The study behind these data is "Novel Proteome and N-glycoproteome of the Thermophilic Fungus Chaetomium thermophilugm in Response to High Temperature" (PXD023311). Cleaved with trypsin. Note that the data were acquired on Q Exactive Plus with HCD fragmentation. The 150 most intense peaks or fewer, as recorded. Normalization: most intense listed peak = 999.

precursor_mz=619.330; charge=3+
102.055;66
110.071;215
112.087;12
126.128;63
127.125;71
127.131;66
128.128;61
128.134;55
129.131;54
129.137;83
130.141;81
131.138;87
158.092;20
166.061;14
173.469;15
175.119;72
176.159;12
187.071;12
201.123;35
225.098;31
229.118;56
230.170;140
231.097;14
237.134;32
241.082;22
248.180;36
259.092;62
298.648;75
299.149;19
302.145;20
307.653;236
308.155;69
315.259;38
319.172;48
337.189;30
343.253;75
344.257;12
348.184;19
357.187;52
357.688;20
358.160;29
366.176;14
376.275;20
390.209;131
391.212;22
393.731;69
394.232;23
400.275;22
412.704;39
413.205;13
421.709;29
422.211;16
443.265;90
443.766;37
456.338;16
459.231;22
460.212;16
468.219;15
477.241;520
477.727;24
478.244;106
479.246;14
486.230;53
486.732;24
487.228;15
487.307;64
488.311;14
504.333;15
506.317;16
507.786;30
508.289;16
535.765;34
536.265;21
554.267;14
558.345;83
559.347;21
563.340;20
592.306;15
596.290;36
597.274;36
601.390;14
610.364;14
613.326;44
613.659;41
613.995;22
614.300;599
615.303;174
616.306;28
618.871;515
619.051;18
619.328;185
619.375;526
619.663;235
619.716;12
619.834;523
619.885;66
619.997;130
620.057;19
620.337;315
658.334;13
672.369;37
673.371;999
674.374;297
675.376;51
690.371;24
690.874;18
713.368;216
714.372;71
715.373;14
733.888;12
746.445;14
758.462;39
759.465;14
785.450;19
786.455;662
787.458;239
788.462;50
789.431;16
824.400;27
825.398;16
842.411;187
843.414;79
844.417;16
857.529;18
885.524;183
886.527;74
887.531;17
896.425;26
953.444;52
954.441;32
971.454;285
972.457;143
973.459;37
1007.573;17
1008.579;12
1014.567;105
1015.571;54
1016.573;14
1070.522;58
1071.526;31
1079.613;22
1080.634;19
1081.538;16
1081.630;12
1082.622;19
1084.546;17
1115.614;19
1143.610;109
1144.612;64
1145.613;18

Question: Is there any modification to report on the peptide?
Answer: Yes, as follows: a TMT 6/10/11-plex tag on the N-terminus.

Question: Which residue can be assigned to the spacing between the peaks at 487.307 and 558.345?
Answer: For a gap of 71.038, the match is alanine (A), with residue mass 71.037.

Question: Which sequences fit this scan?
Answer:
1) [TMT6plex]-LGSADLVEEVHSAGSR	almost certain, 99%

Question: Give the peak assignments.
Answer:
* 102.055 = imm(E)
* 110.071 = imm(H)
* 112.087 = imm(R-NH3)
* 126.128 = reporter
* 127.125 = reporter
* 127.131 = reporter
* 128.128 = reporter
* 128.134 = reporter
* 129.131 = reporter
* 129.137 = reporter
* 130.141 = reporter
* 131.138 = reporter
* 158.092 = y1-NH3
* 175.119 = y1
* 187.071 = AD internal
* 201.123 = DL-CO internal
* 225.098 = HS internal
* 229.118 = DL internal
* 230.170 = intact tag
* 231.097 = EE-CO internal
* 237.134 = VH internal
* 241.082 = EE-H2O internal
* 259.092 = EE internal
* 298.648 = y6-H2O 2+
* 299.149 = y6-H2O 2+ isotope
* 302.145 = y3-NH3
* 307.653 = y6 2+
* 308.155 = y6 2+ isotope
* 315.259 = a1
* 319.172 = y3
* 343.253 = b1
* 344.257 = b1 isotope
* 348.184 = y7-H2O 2+
* 357.187 = y7 2+
* 357.688 = y7 2+ isotope
* 358.160 = VEE internal
* 366.176 = EVH internal
* 390.209 = y4
* 391.212 = y4 isotope
* 400.275 = b2
* 412.704 = y8-H2O 2+
* 413.205 = y8-H2O 2+ isotope
* 421.709 = y8 2+
* 422.211 = y8 2+ isotope
* 459.231 = y5-H2O
* 460.212 = y5-NH3
* 477.241 = y5
* 478.244 = y5 isotope
* 479.246 = y5 2nd isotope
* 486.230 = y9 2+
* 486.732 = y9 2+ isotope
* 487.307 = b3
* 488.311 = b3 isotope
* 535.765 = y10 2+
* 536.265 = y10 2+ isotope
* 558.345 = b4
* 559.347 = b4 isotope
* 592.306 = y11 2+
* 596.290 = y6-H2O
* 597.274 = y6-NH3
* 613.326 = p-H2O 3+
* 613.659 = p-H2O 3+ isotope
* 613.995 = p-H2O 3+ 2nd isotope
* 614.300 = y6
* 615.303 = y6 isotope
* 616.306 = y6 2nd isotope
* 619.328 = p 3+
* 619.663 = p 3+ isotope
* 673.371 = b5
* 674.374 = b5 isotope
* 675.376 = b5 2nd isotope
* 690.371 = b11 2+
* 690.874 = b11 2+ isotope
* 713.368 = y7
* 714.372 = y7 isotope
* 715.373 = y7 2nd isotope
* 733.888 = b12 2+
* 758.462 = a6
* 759.465 = a6 isotope
* 786.455 = b6
* 787.458 = b6 isotope
* 788.462 = b6 2nd isotope
* 824.400 = y8-H2O
* 825.398 = y8-H2O isotope
* 842.411 = y8
* 843.414 = y8 isotope
* 844.417 = y8 2nd isotope
* 857.529 = a7
* 885.524 = b7
* 886.527 = b7 isotope
* 887.531 = b7 2nd isotope
* 953.444 = y9-H2O
* 954.441 = y9-H2O isotope
* 971.454 = y9
* 972.457 = y9 isotope
* 973.459 = y9 2nd isotope
* 1014.567 = b8
* 1015.571 = b8 isotope
* 1016.573 = b8 2nd isotope
* 1070.522 = y10
* 1071.526 = y10 isotope
* 1115.614 = a9
* 1143.610 = b9
* 1144.612 = b9 isotope
* 1145.613 = b9 2nd isotope

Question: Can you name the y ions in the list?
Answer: y1, y3, y4, y5, y6, y7, y8, y9, y10 and y11.

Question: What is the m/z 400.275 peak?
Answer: m/z 400.275 is assigned as b2, that is, the first 2 residues (LG), charge 1+.

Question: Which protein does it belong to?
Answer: T-complex protein 1 subunit delta (CTHT_0054460, G0SBR0, Chaetomium thermophilum), residues 374 to 389.

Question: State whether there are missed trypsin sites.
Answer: Count: 0.